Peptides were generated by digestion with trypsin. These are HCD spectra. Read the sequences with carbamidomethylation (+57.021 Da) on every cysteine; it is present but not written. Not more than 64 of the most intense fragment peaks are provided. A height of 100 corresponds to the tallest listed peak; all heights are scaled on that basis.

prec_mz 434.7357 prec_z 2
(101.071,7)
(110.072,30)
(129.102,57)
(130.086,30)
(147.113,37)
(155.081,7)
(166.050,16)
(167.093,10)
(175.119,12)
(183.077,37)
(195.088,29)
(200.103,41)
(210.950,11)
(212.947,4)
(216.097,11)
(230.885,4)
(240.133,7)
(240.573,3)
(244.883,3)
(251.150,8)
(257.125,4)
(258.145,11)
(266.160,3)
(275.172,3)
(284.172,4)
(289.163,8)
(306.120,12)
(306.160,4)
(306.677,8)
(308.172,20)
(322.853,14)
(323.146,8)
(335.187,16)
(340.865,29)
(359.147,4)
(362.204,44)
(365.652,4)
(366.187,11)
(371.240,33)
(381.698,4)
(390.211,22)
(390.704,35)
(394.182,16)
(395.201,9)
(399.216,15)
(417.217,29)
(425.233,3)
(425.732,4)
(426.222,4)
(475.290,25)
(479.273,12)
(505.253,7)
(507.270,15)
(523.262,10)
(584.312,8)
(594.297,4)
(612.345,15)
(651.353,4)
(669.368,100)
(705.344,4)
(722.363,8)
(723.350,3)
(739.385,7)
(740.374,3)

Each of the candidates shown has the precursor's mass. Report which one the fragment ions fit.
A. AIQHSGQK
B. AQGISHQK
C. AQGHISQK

C, that is, AQGHISQK. Matching the b and y ions to the spectrum gives 5 for A, 11 for B and 15 for C.

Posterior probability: 99%
Matched peaks: 101.071 immonium Q | 110.072 immonium H | 129.102 y1-H2O | 130.086 y1-NH3 | 147.113 y1 | 167.093 int(GH-CO) | 183.077 b2-NH3 | 195.088 int(GH) | 200.103 b2 | 216.097 int(SQ) | 251.150 int(HI) | 257.125 b3 | 258.145 y2-NH3 | 275.172 y2 | 306.677 y5++ | 308.172 int(GHI) | 323.146 int(QGH) | 335.187 y6++ | 362.204 y3 | 366.187 a4 | 390.211 y7-H2O++ | 390.704 y7-NH3++ | 394.182 b4 | 395.201 int(GHIS) | 399.216 y7++ | 425.732 precursor-H2O++ | 426.222 precursor-NH3++ | 475.290 y4 | 479.273 a5 | 507.270 b5 | 594.297 b6 | 612.345 y5 | 651.353 y6-H2O | 669.368 y6 | 722.363 b7